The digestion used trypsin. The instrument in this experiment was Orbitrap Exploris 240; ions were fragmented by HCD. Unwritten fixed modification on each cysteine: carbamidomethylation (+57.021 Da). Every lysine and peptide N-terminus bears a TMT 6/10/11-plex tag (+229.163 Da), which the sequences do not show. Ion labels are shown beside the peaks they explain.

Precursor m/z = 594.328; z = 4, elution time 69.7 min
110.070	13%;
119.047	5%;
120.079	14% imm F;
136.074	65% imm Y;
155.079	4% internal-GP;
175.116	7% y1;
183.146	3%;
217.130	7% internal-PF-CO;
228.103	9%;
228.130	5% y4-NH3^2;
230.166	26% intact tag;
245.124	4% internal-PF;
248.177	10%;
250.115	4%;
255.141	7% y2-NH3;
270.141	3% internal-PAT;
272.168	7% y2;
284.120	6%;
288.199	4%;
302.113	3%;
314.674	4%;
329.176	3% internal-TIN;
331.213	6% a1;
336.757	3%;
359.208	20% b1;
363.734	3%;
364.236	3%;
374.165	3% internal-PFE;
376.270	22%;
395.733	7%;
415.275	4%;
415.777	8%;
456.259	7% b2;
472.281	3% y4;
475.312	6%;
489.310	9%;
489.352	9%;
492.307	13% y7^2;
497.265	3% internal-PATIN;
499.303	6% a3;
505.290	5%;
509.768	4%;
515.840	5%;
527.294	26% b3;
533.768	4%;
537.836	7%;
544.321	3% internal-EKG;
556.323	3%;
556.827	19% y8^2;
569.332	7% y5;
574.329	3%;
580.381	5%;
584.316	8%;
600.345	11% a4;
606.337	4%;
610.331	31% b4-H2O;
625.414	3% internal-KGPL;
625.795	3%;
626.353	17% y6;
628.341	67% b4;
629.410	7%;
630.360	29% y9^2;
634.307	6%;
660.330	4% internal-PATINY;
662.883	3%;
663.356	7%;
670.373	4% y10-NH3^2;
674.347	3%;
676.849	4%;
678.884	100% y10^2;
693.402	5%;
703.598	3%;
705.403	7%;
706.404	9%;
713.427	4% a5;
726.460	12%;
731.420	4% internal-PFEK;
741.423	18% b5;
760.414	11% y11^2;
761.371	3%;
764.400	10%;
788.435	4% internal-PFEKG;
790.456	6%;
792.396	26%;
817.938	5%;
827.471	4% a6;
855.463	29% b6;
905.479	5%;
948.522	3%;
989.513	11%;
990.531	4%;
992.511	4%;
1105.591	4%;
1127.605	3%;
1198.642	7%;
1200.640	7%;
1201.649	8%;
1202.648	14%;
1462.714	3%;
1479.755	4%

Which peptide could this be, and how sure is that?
{"EPATINYPFEKGPLSPR": 0.99}